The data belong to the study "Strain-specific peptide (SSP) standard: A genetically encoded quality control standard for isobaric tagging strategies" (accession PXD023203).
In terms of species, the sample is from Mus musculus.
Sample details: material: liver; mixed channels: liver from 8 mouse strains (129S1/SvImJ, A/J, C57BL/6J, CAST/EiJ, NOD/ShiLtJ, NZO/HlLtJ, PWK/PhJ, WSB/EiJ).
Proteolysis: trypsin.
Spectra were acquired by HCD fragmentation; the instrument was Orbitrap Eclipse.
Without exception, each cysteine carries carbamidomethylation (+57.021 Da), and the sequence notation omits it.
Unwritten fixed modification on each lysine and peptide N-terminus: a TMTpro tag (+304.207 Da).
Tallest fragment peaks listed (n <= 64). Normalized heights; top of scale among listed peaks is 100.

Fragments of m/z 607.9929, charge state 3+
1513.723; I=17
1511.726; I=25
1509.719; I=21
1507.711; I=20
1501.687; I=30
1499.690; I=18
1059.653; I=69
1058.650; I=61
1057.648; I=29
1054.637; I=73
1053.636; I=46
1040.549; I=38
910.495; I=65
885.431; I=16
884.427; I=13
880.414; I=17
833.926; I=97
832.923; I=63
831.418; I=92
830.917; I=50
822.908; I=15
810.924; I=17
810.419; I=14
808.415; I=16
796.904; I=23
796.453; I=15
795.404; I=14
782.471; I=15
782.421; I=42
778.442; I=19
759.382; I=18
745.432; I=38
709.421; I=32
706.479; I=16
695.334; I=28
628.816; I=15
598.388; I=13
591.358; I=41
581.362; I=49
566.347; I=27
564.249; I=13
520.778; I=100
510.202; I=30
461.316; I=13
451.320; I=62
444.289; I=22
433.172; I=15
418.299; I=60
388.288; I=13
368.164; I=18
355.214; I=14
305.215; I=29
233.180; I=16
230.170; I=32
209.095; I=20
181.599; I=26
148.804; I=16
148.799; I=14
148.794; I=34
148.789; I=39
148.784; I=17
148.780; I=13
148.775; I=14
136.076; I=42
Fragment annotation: 451.32 is y1+, 566.35 is y2+, 782.42 is y4+, 461.32 is b1+, 1040.55 is b6+, 520.78 is b6++, 628.82 is b8++, 591.36 is b2-NH3+, 745.43 is b4-NH3+, 433.17 is int. PGYD, 136.08 is imm(Y), 305.22 is intact tag
Candidate peptides:
- RFPGYDSES[+27.9949]K	40%
Measured neutral mass: 1820.957 Da